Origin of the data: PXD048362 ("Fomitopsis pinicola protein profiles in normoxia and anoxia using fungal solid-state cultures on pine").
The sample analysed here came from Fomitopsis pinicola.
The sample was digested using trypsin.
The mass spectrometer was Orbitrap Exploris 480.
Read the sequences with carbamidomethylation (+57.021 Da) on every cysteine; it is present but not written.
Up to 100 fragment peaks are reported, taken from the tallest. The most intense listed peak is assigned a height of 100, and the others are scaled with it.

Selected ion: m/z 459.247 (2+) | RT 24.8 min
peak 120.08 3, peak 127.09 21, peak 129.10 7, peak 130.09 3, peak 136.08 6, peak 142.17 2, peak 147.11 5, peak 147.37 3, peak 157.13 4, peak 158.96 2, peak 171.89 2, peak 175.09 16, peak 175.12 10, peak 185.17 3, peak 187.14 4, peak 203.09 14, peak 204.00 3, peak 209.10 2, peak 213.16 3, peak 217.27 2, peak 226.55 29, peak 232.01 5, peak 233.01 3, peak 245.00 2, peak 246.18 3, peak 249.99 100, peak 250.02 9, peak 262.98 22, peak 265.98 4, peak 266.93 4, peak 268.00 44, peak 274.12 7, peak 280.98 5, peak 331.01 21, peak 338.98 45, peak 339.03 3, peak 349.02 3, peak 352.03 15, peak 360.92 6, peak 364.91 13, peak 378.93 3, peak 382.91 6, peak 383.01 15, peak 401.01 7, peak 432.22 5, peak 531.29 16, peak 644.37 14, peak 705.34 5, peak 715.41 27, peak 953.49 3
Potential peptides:
* AMAIVQER 0.99
Monoisotopic mass: 916.4800 Da | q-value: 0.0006 | Protein: Vacuolar protein sorting-associated protein 1 (FOMPIDRAFT_1051435, S8E045) | Location: 521-528 | Order not shown by the fragments: A1-M2, Q6-E7
Ion assignments: 175.09 (a2+), 175.12 (y1+), 203.09 (b2+), 274.12 (b3+), 432.22 (y3+), 531.29 (y4+), 644.37 (y5+), 715.41 (y6+)